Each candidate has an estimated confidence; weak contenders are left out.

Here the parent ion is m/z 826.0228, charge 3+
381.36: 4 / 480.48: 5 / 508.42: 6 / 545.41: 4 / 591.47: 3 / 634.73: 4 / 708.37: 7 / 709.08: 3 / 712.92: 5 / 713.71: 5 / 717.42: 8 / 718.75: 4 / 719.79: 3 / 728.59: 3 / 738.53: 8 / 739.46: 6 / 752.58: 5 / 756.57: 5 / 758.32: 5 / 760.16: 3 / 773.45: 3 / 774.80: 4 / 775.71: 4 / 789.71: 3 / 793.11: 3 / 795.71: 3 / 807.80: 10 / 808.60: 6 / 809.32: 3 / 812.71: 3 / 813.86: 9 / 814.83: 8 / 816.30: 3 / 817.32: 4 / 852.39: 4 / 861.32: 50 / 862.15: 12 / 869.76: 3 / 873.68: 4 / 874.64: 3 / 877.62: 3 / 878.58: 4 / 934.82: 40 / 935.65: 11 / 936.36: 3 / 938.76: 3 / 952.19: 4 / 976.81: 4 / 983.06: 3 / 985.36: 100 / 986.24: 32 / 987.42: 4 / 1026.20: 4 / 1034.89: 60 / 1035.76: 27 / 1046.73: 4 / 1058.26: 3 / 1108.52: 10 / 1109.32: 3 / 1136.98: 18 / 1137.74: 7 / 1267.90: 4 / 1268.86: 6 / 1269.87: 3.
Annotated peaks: 508.42 b5, 545.41 y5, 591.47 b6-H2O, 738.53 b7-H2O, 773.45 y7, 861.32 y16 2+, 934.82 y17 2+, 985.36 y18 2+, 1034.89 y19 2+, 1136.98 y21 2+ or b21 2+
Top hit: GFGFVTFGDENSMQDAIDGM[+15.9949]HGK (confidence 0.85)
Molecular formula: C106H154N28O37S2
Calculated mass: 2475.0471 Da
Precursor error: -0.2 ppm
Matched intensity: 49%
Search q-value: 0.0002
Order not shown by the fragments: G1-F4, G8-A16, I17-D18, G19-K23

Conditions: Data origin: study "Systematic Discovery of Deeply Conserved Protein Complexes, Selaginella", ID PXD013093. The sample was obtained from Selaginella moellendorffii. Conditions of this sample: run type: fraction series; material: green tissue; extract: native protein extract, size exclusion chromatography; fraction: SEC fraction 04. Digestion was done with trypsin. The data come from Orbitrap Fusion Lumos. Fragment masses are of low resolution, good to about 0.5 m/z.